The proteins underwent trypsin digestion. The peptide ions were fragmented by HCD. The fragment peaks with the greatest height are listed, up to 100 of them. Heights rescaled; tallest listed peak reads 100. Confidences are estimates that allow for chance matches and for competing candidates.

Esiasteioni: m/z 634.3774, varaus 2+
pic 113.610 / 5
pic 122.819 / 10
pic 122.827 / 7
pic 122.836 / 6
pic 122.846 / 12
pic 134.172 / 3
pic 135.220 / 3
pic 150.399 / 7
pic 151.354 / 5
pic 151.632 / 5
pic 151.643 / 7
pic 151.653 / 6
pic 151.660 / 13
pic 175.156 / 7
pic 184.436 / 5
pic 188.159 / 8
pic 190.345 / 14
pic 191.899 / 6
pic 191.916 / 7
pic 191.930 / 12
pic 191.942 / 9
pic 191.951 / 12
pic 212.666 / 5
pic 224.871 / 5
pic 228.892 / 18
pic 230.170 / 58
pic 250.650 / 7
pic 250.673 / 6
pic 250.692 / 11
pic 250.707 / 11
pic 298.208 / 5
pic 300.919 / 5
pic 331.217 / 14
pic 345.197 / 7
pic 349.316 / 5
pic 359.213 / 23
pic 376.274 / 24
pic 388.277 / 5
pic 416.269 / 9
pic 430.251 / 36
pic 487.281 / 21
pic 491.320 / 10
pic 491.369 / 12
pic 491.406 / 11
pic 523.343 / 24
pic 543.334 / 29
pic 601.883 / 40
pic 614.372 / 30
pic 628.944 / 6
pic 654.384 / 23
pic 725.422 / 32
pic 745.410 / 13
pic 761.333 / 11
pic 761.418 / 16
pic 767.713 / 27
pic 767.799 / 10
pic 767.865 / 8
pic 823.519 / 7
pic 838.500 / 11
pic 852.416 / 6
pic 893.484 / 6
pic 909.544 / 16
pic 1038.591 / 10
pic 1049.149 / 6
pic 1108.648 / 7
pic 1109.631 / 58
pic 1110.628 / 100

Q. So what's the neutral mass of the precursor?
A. From (m/z − 1.00728) × 2 we get 1266.740 Da.

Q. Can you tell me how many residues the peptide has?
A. It contains 7 residues.

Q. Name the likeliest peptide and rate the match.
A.
- [+229.1629]-EAIAMFK[+229.1629]: secure, 99%

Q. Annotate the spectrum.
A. y1 = 376.274; y2 = 523.343; y3 = 654.384; y4 = 725.422; y5 = 838.500; y6 = 909.544; b1 = 359.213; b2 = 430.251; b3 = 543.334; b4 = 614.372; b5 = 745.410; a1 = 331.217; whole tag = 230.170

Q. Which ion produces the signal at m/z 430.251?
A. What appears at m/z 430.251 is b2, namely the first 2 residues (EA), charge 1+.

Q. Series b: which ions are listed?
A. b1, b2, b3, b4 and b5.

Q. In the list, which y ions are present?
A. y1, y2, y3, y4, y5 and y6.